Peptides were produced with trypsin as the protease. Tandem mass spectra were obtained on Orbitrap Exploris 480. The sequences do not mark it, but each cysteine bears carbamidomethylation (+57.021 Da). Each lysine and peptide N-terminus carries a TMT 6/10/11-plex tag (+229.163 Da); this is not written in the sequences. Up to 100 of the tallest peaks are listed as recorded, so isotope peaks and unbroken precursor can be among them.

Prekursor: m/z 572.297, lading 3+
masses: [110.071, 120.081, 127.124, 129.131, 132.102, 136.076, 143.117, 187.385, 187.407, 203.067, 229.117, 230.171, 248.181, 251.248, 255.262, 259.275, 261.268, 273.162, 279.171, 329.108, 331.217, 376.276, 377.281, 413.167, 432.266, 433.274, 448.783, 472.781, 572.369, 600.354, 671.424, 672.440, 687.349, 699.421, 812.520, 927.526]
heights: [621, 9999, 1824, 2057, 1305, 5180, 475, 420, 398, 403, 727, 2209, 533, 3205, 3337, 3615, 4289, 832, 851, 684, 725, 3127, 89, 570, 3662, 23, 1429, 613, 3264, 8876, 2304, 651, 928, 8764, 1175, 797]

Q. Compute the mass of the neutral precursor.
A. The m/z less the proton mass (1.00728), all multiplied by 3, is 1713.869 Da.

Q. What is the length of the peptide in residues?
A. The peptide has 14 residues.

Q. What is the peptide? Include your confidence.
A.
  TTPAVLDSDGSYFL (prob. 99%)

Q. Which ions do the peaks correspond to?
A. y1+ at 132.102, y2+ at 279.171, b1+ at 331.217, b2+ at 432.266, b4+ at 600.354, b5+ at 699.421, b6+ at 812.520, b7+ at 927.526, a5+ at 671.424, internal DS at 203.067, internal LD at 229.117, immonium F at 120.081, immonium Y at 136.076, whole tag at 230.171, tag reporter at 127.124, tag reporter at 129.131, b2+ 13C at 433.274

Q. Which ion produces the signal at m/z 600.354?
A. mz=600.354; ion=b4+; description=the first 4 residues (TTPA), charge 1+